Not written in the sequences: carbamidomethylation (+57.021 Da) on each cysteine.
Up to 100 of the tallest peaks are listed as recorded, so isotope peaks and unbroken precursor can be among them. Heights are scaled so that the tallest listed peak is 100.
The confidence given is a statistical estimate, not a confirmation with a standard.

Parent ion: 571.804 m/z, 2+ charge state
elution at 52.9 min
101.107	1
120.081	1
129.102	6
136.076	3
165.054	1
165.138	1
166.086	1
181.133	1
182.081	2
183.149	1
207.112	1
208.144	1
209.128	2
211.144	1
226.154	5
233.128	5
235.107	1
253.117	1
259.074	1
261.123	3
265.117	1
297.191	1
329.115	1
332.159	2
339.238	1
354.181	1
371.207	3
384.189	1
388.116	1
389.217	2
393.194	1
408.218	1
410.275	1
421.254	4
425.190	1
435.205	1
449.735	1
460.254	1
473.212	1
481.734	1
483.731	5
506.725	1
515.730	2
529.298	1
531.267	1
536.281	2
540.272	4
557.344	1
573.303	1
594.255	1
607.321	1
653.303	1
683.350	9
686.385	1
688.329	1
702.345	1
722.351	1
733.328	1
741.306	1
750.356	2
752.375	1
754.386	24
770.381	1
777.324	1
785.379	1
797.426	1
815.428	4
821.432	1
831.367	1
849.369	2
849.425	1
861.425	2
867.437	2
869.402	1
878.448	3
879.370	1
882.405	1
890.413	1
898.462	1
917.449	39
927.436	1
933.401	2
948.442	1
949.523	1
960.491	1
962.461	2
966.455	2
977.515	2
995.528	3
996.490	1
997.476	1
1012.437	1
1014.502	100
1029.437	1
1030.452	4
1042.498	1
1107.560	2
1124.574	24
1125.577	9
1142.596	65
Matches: {"KPYAFDRVF": "99%"}
Elemental formula: C56H79N13O13
Theoretical neutral mass: 1141.5920 Da
Bond coverage: 8 of 8
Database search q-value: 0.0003
Source protein: Kinesin-1 heavy chain (KIF5B, P33176)
Neutral mass: 1141.593 Da
Residues the ladder does not order: none
Peak labels: 101.107 -> a1, 120.081 -> imm(F), 136.076 -> imm(Y), 166.086 -> y1, 207.112 -> int YA-CO, 208.144 -> b2-H2O, 209.128 -> b2-NH3, 226.154 -> b2, 233.128 -> int PY-CO, 235.107 -> int YA, 261.123 -> int PY, 332.159 -> int PYA, 371.207 -> b3-H2O, 389.217 -> b3, 421.254 -> y3, 460.254 -> b4, 536.281 -> y4, 594.255 -> int PYAFD, 607.321 -> b5, 683.350 -> y5, 722.351 -> b6, 750.356 -> int PYAFDR, 754.386 -> y6, 861.425 -> b7-NH3, 878.448 -> b7, 917.449 -> y7, 949.523 -> a8, 960.491 -> b8-NH3, 977.515 -> b8, 996.490 -> y8-H2O, 997.476 -> y8-NH3, 1014.502 -> y8, 1142.596 -> precursor

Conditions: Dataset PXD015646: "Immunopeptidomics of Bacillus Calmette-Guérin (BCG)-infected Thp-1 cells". Recorded for this sample: organism: Homo sapiens infected with Mycobacterium bovis BCG; strain: THP-1; material: macrophage-like cells (PMA-differentiated); treatment: infection with BCG-GFP; extract: HLA class I-bound peptides (W6/32 immunoprecipitation); fraction: pooled odd HPLC fractions. No digest: the peptides were measured without adding a protease. Instrument | Orbitrap Fusion Lumos.